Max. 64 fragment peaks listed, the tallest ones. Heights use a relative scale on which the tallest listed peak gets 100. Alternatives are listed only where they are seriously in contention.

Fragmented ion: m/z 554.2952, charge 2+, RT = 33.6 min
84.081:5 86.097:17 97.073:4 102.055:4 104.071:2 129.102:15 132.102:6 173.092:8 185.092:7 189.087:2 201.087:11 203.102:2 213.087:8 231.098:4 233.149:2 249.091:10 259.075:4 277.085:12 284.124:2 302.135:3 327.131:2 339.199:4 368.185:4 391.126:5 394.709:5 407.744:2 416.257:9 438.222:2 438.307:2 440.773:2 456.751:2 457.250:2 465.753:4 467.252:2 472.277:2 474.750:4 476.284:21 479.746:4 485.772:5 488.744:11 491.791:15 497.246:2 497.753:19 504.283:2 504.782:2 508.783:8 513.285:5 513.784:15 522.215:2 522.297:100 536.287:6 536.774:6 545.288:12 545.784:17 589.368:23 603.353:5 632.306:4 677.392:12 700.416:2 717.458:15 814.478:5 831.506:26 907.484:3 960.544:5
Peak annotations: 132.102 (y1 +L) | 233.149 (y2 +T) | 476.284 (y4 +RS) | 589.368 (y5 +I) | 717.458 (y6 +K) | 831.506 (y7 +N) | 416.257 (y7++) | 960.544 (y8 +E) | 277.085 (b2 +M[Oxidation]E) | 391.126 (b3 +N) | 632.306 (b5 +KI) | 394.709 (b6++ +R) | 438.222 (b7++ +S) | 488.744 (b8++ +T) | 814.478 (y7-NH3) | 407.744 (y7-NH3++) | 213.087 (b2-CH4SO) | 259.075 (b2-H2O) | 327.131 (b3-CH4SO) | 479.746 (b8-H2O++) | 249.091 (a2) | 522.297 (precursor-CH4SO++) | 545.288 (precursor-H2O++) | 545.784 (precursor-NH3++) | 189.087 (int(ST)) | 84.081 (immonium K-NH3) | 86.097 (immonium L/I) | 102.055 (immonium E)
Likeliest peptide: M[Oxidation]ENKIRSTL (confidence 0.99)
Formula: C45H82N14O16S
Error: +0.4 ppm
Bond coverage: 8 of 8
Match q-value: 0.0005
Protein match: F-actin-capping protein subunit beta (CAPZB, P47756)
Protein's organism: Homo sapiens
Neutral mass: 1106.576 Da

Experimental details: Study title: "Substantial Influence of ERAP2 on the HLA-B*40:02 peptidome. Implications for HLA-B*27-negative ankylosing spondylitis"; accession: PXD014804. Source species: Homo sapiens. The sample: strain: HMy2.C1R transfected with HLA-B*40:02; material: B lymphoblastoid cells; extract: HLA class I-bound peptides (W6/32 immunoaffinity, acid elution). The peptides were analyzed without enzymatic digestion. Instrument: Q Exactive, HCD.